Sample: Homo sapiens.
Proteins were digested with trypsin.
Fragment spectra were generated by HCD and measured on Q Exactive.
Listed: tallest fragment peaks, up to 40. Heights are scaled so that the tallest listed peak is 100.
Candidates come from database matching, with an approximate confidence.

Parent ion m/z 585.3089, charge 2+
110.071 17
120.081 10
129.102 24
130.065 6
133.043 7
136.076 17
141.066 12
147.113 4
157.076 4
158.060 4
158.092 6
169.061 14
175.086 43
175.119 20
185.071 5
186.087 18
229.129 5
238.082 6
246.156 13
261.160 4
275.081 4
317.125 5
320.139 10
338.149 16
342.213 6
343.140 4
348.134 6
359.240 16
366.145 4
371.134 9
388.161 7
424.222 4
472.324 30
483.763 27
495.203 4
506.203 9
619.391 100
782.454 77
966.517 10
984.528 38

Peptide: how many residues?
A total of 9 residues.

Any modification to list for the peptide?
Yes, as follows: oxidation on W3.

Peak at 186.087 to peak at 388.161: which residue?
A difference of 202.074 is observed; it matches tryptophan (W) with oxidation, residue mass 202.074.

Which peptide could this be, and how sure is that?
ANW[Oxidation]YFLLAR - fairly confident, 90%

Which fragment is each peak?
Imm-F: 120.081
Imm-Y: 136.076
a_2+: 158.092
b_2-NH3+: 169.061
y_1+: 175.119
b_2+: 186.087
y_2-NH3+: 229.129
y_2+: 246.156
internal FL: 261.160
internal NW[Oxidation]: 317.125
internal W[Oxidation]Y-CO: 338.149
y_3-NH3+: 342.213
y_3+: 359.240
internal W[Oxidation]Y: 366.145
b_3-NH3+: 371.134
b_3+: 388.161
internal YFL: 424.222
y_4+: 472.324
y_5+: 619.391
y_6+: 782.454
y_7+: 984.528

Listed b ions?
b2 and b3.